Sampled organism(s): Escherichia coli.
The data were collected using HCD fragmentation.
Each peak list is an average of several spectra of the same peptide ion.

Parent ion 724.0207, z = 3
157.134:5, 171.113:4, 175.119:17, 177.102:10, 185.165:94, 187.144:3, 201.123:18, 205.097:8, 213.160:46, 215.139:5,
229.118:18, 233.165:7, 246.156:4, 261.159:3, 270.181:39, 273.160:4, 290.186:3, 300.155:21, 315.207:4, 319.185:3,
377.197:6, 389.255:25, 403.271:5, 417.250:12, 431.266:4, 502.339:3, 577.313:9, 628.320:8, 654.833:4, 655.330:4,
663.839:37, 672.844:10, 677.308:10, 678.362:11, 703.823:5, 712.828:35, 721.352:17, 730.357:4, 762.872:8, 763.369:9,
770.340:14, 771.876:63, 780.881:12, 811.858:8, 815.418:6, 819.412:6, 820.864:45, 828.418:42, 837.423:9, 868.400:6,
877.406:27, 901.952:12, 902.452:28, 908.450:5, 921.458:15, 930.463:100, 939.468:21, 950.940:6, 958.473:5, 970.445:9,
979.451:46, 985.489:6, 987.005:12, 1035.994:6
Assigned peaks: internal-LG = 171.113, y1 = 175.119, internal-GF-CO = 177.102, a2 = 185.165, internal-IT-CO = 187.144, internal-SI = 201.123, internal-GF = 205.097, b2 = 213.160, internal-IT = 215.139, internal-FI-CO = 233.165, y2 = 246.156, internal-FI = 261.159, b3 = 270.181, y3 = 377.197, a4 = 389.255, b4 = 417.250, internal-LGFI = 431.266, y5 = 577.313, y12-H3PO4 2+ = 628.320, y13-H3PO4 2+ = 663.839, y12 2+ = 677.308, y6 = 678.362, y13-H2O 2+ = 703.823, y13 2+ = 712.828, y14-H3PO4 2+ = 721.352, y14 2+ = 770.340, y15-H3PO4 2+ = 771.876, y15-H2O 2+ = 811.858, y7 = 815.418, y15 2+ = 820.864, y16-H3PO4 2+ = 828.418, y16-H2O 2+ = 868.400, y16 2+ = 877.406, y17-H3PO4 2+ = 901.952, y8 = 902.452, y18-H3PO4 2+ = 930.463, y17 2+ = 950.940, y18-H2O 2+ = 970.445, y18 2+ = 979.451, y9-H3PO4 = 985.489, y19-H3PO4 2+ = 987.005, y19 2+ = 1035.994
Sequence: VLGFITDAGGRT(+79.97)SHTSIMAR
Reliability: uncertain
Other candidates: VLGFITDAGGRTS(+79.97)HTSIMAR (uncertain)
Taxon: Escherichia coli